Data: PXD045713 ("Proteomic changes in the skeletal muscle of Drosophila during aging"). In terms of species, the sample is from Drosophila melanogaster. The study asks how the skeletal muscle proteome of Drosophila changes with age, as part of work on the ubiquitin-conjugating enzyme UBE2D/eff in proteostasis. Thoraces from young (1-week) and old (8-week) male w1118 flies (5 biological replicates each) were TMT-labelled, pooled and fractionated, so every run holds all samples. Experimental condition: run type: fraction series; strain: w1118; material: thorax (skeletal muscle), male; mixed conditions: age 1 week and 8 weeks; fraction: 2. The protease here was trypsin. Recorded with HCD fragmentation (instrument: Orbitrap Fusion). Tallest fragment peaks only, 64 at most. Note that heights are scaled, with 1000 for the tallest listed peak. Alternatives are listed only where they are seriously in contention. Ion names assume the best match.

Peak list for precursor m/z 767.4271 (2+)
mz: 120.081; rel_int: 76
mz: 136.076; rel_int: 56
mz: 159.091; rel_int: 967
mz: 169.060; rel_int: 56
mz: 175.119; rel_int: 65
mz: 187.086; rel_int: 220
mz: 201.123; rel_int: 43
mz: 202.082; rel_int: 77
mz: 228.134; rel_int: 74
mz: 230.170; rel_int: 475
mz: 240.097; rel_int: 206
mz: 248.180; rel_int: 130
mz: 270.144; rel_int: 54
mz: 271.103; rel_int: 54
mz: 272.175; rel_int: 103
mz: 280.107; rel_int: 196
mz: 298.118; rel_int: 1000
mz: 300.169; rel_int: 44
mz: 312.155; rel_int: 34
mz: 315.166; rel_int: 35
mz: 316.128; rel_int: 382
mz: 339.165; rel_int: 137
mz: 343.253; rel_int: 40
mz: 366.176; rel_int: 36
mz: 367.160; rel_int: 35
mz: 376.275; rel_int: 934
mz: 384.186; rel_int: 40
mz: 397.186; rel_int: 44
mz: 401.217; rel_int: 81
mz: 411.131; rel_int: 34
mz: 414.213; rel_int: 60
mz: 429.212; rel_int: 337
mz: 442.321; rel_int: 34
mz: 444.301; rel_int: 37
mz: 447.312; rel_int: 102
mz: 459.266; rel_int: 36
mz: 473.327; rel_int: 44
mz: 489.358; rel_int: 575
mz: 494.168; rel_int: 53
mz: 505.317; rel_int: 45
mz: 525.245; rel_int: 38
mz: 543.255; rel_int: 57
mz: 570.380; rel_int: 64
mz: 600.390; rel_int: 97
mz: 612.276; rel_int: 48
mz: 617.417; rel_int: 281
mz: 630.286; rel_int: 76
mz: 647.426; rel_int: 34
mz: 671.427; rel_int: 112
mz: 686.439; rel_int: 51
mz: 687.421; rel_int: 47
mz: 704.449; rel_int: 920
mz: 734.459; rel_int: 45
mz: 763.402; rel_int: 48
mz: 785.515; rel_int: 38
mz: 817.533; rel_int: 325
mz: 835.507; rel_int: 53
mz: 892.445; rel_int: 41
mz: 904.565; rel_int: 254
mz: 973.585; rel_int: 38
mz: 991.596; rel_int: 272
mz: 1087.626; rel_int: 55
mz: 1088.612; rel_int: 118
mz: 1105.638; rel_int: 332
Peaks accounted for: 376.275 -> y1+ +K(+229.16), 489.358 -> y2+ +L, 617.417 -> y3+ +Q, 704.449 -> y4+ +S, 817.533 -> y5+ +L, 904.565 -> y6+ +S, 991.596 -> y7+ +S, 1105.638 -> y8+ +N, 316.128 -> b2+ +(+42.01)-SW, 429.212 -> b3+ +L, 543.255 -> b4+ +N, 630.286 -> b5+ +S, 600.390 -> y3-NH3+, 686.439 -> y4-H2O+, 687.421 -> y4-NH3+, 973.585 -> y7-H2O+, 1087.626 -> y8-H2O+, 1088.612 -> y8-NH3+, 298.118 -> b2-H2O+, 525.245 -> b4-H2O+, 612.276 -> b5-H2O+, 401.217 -> a3+, 201.123 -> SL internal, 202.082 -> NS internal, 228.134 -> LN internal, 272.175 -> WL-CO internal, 300.169 -> WL internal, 315.166 -> LNS internal, 414.213 -> WLN internal, 159.091 -> immonium W, 230.170 -> whole tag
Call: (+42.01)-SWLNSSLSQLK(+229.16) [confident]
Calculated mass: 1532.8401 Da | Mass error: -0.3 ppm | Explained intensity: 78% | Bonds covered: 9 of 10 | Species: Drosophila melanogaster | Stretches of unproven order: S1-W2